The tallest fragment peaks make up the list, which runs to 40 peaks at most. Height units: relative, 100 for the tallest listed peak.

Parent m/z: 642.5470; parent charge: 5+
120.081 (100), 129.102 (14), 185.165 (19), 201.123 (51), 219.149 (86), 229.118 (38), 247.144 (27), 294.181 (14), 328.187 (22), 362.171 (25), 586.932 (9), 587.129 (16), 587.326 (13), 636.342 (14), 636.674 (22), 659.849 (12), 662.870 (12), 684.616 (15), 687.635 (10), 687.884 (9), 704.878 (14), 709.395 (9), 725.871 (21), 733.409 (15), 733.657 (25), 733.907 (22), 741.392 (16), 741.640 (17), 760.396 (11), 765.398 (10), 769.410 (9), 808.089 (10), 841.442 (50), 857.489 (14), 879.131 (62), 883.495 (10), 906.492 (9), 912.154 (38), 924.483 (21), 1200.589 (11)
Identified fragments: {"y(2)": 294.181, "y(7)": 924.483, "y(9)": 1200.589, "y(11)++": 725.871, "y(18)+++": 741.392, "y(21)+++": 841.442, "y(22)+++": 879.131, "y(23)+++": 912.154, "b(2)": 247.144, "b(3)": 362.171, "y(1)-H2O": 129.102, "a(2)": 219.149, "DL-CO internal": 201.123, "DL internal": 229.118, "VDL internal": 328.187, "imm. F": 120.081}
Possible sequences:
1. FVDLVITQAIKEKASDIHFEPFEKEFK (90%)
Chemical formula: C151H230N34O43 | Monoisotopic mass: 3207.6856 Da | Intensity explained: 64% | Backbone bonds with an ion: 10 of 26 | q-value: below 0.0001 | From protein: Type II secretion system protein E (Amuc_1585, B2ULL8) | Location: 175-201 | Organism: Akkermansia muciniphila

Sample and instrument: Source organism: Akkermansia muciniphila ATCC BAA-835. Sample details: strain: MucT (ATCC BAA-835); material: cells; medium: basal medium; treatment: vehicle control; time: 21 h. Proteolysis was carried out with trypsin. The instrument was Orbitrap Exploris 480, and the fragmentation method was HCD.